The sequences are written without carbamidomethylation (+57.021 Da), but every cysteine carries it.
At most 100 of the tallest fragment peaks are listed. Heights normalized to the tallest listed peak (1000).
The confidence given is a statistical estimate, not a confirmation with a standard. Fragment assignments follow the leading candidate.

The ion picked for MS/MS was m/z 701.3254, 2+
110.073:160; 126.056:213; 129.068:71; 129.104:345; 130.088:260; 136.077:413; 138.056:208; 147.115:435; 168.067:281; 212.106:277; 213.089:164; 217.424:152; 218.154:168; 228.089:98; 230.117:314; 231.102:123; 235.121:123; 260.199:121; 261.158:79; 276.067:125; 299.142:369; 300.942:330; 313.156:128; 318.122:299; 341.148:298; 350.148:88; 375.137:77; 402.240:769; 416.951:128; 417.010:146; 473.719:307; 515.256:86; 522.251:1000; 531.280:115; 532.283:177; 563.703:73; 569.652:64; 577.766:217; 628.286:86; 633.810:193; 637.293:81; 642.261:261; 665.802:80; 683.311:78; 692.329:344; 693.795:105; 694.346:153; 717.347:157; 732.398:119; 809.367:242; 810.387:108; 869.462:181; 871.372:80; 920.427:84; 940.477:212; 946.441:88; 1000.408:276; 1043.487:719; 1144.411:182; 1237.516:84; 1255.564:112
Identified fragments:
m/z 110.07: Imm-H
m/z 129.07: b2+
m/z 129.10: y1-H2O+
m/z 130.09: y1-NH3+
m/z 136.08: Imm-Y
m/z 147.12: y1+
m/z 212.11: b3-H2O+
m/z 213.09: int(TE-H2O)
m/z 218.15: y2+
m/z 230.12: b3+
m/z 231.10: int(TE)
m/z 235.12: int(PH)
m/z 341.15: b4-H2O+
m/z 350.15: int(PHD)
m/z 402.24: y4+
m/z 473.72: y8++
m/z 522.25: y9++
m/z 531.28: y5+
m/z 577.77: y10-H2O++
m/z 628.29: y11-H2O++
m/z 637.29: y11++
m/z 642.26: int(PHDYE)
m/z 665.80: y12++
m/z 692.33: precursor-H2O++
m/z 694.35: y6+
m/z 809.37: y7+
m/z 871.37: b8+
m/z 946.44: y8+
m/z 1000.41: b9+
m/z 1043.49: y9+
m/z 1237.52: b12-H2O+
m/z 1255.56: y11-H2O+
Likeliest peptide: AGTEPHDYEPSAK, probability 99%
Elemental formula: C60H88N16O23
Precursor error: +11.0 ppm
Backbone bonds with an ion: 11 of 12
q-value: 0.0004
Order taken from the database: P10-S11

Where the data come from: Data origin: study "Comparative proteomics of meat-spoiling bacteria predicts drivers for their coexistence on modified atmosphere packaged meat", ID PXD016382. Sample details: material: bacterial cells; medium: meat simulation medium; time: exponential growth phase. Digestion enzyme: trypsin. Fragmentation by HCD; spectra measured on Q Exactive HF-X.